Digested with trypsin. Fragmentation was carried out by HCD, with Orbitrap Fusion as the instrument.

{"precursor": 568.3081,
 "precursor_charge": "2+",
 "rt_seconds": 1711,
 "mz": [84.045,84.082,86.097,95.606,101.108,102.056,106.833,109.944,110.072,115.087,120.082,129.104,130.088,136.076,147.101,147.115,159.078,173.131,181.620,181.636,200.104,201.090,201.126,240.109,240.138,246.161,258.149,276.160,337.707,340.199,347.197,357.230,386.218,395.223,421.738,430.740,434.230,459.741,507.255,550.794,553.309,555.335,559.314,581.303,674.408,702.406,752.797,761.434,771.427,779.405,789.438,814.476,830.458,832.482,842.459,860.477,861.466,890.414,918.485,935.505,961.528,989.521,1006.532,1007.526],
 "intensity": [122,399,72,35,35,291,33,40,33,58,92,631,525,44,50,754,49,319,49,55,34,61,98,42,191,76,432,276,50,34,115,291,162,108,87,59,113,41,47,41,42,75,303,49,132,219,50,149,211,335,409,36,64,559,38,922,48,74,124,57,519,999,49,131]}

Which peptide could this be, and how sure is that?
SIRPTFSAEK (prob. 0.99)

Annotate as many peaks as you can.
| m/z | ion |
|---|---|
| 84.045 | immonium E-18 |
| 84.082 | immonium K-17 |
| 86.097 | immonium L/I |
| 101.108 | immonium K |
| 102.056 | immonium E |
| 120.082 | immonium F |
| 129.104 | y1-18 |
| 130.088 | y1-17 |
| 147.115 | y1 |
| 159.078 | internal SA |
| 173.131 | a2 |
| 201.090 | internal AE |
| 201.126 | b2 |
| 258.149 | y2-18 |
| 276.160 | y2 |
| 347.197 | y3 |
| 357.230 | b3 |
| 386.218 | b7-18^2+ |
| 395.223 | b7^2+ |
| 421.738 | b8-18^2+ |
| 430.740 | b8^2+ |
| 434.230 | y4 |
| 459.741 | y8-17^2+ |
| 555.335 | b5 |
| 559.314 | precursor-18^2+ |
| 581.303 | y5 |
| 674.408 | a6 |
| 702.406 | b6 |
| 771.427 | b7-18 |
| 779.405 | y7 |
| 789.438 | b7 |
| 832.482 | a8 |
| 842.459 | b8-18 |
| 860.477 | b8 |
| 918.485 | y8-17 |
| 935.505 | y8 |
| 961.528 | a9 |
| 989.521 | b9 |

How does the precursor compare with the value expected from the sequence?
m/z (calc) = 568.3089; error = -1.5 ppm.

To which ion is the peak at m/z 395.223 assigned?
The ion b7^2+ accounts for m/z 395.223: the first 7 residues (SIRPTFS), charge 2+.